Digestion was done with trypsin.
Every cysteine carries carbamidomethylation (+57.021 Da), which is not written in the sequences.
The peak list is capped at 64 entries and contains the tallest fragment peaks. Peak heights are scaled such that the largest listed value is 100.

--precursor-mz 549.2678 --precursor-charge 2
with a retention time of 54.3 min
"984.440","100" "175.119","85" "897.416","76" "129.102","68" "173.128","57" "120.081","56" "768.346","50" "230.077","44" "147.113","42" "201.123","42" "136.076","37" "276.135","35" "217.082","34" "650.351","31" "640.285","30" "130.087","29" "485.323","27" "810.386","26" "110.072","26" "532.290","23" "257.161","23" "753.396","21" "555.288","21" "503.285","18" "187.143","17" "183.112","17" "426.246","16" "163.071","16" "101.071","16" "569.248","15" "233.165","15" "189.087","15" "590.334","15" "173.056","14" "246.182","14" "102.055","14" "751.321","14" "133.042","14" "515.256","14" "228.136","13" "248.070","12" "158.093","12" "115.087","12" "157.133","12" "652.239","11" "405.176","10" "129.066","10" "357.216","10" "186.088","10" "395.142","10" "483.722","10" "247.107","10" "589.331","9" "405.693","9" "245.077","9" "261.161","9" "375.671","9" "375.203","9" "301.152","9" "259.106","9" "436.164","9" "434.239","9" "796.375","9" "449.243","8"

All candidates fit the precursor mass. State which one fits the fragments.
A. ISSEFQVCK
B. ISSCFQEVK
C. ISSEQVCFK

ISSCFQEVK, listed as B. Count of matched b and y ions: 6 for A, 9 for B and 6 for C.

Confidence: near certain, 99%
Peak assignments:
101.071	Imm-Q
102.055	Imm-E
120.081	Imm-F
129.102	y1-H2O
130.087	y1-NH3
133.042	Imm-C(cam)
147.113	y1
173.128	a2
183.112	b2-H2O
201.123	b2
246.182	y2
357.216	y3-H2O
395.142	internal-SCF
405.176	internal-FQE
405.693	y6^2
436.164	internal-CFQ
483.722	y8-H2O^2
503.285	y4
650.351	y5
810.386	y6
897.416	y7
984.440	y8
Likely also present: DGGVQACFSR [z=2] - b2 173.056, y1 175.119, b3 230.077, y4 569.248, y5 640.285, y6 768.346